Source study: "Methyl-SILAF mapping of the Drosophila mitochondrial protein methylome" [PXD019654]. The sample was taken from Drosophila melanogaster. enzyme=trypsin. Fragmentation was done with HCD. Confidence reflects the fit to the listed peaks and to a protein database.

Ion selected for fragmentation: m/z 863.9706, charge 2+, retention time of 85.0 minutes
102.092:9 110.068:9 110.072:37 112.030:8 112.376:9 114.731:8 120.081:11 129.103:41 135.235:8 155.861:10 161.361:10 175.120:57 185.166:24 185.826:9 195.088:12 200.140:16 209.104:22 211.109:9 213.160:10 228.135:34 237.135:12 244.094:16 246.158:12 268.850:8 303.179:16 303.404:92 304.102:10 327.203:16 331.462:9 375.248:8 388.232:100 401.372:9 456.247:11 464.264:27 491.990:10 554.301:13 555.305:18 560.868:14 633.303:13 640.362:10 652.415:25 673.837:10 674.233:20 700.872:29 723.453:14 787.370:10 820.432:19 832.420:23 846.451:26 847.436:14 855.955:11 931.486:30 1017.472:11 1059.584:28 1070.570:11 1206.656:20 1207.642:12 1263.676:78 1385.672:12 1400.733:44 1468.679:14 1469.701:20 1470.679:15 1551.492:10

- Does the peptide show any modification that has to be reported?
  No, there is none to report.

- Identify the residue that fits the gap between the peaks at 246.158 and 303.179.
  With a residue mass of 57.021, glycine (G) matches the gap of 57.021.

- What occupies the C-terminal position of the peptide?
  It is arginine (R).

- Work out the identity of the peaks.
  175.120 is y1; 246.158 is y2; 303.179 is y3; 832.420 is y8; 931.486 is y9; 1059.584 is y10; 1206.656 is y11; 1263.676 is y12; 1400.733 is y13; 700.872 is y13 2+; 228.135 is b2; 327.203 is b3; 464.264 is b4; 211.109 is b2-NH3; 200.140 is a2; 110.072 is imm H; 120.081 is imm F

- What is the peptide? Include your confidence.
  NLVHGFKVTVAEEGAR - near certain

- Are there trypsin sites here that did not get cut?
  Yes; the enzyme missed 1, after K7.

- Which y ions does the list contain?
  y1, y2, y3, y8, y9, y10, y11, y12 and y13.

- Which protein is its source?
  Phosphate carrier protein, mitochondrial (Mpcp2, Q9XZE4), residues 99 to 114.